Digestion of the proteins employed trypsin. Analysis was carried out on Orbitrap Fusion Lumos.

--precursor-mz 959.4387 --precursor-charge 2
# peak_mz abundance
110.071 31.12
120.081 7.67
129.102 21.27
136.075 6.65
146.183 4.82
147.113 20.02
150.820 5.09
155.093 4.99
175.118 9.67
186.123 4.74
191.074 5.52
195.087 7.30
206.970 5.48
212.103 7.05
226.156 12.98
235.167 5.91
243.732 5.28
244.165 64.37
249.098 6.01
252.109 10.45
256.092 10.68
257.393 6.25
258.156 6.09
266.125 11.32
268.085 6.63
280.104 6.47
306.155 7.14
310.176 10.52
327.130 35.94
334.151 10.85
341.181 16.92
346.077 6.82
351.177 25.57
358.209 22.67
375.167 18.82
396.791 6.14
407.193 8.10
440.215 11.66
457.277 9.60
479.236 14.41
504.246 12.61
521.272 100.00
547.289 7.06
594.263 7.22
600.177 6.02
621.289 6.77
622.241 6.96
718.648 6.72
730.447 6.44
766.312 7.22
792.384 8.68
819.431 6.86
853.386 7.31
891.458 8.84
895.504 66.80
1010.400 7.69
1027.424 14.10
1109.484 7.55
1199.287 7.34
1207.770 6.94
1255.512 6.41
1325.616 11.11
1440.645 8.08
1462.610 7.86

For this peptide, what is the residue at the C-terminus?
That is lysine (K).

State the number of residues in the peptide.
17 amino acid residues.

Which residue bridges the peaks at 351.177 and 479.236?
Observed 128.059, residue mass 128.059, matched to glutamine (Q).

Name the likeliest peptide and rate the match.
VNHQDGDFNVGYDVNPK
Estimated confidence: 99%

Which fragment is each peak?
110.071	immonium H
120.081	immonium F
129.102	y1-H2O+
136.075	immonium Y
147.113	y1+
186.123	a2+
226.156	y2-H2O+
244.165	y2+
334.151	b3-NH3+
341.181	y3-NH3+
351.177	b3+
358.209	y3+
457.277	y4+
479.236	b4+
594.263	b5+
766.312	b7+
792.384	y7+
891.458	y8+
1010.400	b9-NH3+
1027.424	b9+

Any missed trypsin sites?
None were missed.

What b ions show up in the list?
b3, b4, b5, b7 and b9.

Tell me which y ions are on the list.
y1, y2, y3, y4, y7 and y8.

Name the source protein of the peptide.
Prolyl oligopeptidase family protein (PI172_0902, A0AAD1F6W9), residues 297 to 313; the same sequence is also encoded elsewhere (other genes: 12).